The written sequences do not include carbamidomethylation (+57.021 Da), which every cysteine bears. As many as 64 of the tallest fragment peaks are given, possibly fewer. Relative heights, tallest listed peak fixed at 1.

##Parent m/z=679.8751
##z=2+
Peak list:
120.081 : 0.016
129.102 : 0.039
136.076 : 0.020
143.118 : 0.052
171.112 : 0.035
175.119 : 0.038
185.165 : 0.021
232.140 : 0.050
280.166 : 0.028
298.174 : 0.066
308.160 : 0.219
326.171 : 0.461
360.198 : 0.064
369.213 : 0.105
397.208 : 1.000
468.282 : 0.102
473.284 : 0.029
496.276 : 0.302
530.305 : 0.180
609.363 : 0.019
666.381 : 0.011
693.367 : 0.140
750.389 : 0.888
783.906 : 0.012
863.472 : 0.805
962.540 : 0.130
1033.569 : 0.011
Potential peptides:
- (pyro)-QTIAVIGYGIQGR - very high, 99%
PTMs: cyclisation to pyroglutamate on the N-terminus
Theoretical neutral mass: 1357.7354 Da
Mass error: +0.2 ppm
Matched intensity: 98%
Bond coverage: 10 of 12
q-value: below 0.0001
Peaks accounted for: 136.076: imm. Y; 143.118: int(AV-CO); 171.112: int(AV); 175.119: y1; 232.140: y2; 298.174: a3; 308.160: b3-H2O; 326.171: b3; 360.198: y3; 369.213: a4; 397.208: b4; 468.282: a5; 473.284: y4; 496.276: b5; 530.305: y5; 609.363: b6; 666.381: b7; 693.367: y6; 750.389: y7; 863.472: y8; 962.540: y9; 1033.569: y10

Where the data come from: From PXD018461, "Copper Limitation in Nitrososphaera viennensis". The sample analysed here came from Nitrososphaera viennensis EN76. Sample details: strain: EN76; material: cells; treatment: copper limitation (TETA chelator); time: 13 days; extract: TRIzol protein extract. Proteins were proteolysed with trypsin. MS instrument: Q Exactive Plus. Charge deconvolution was applied to those fragments whose charge was readable.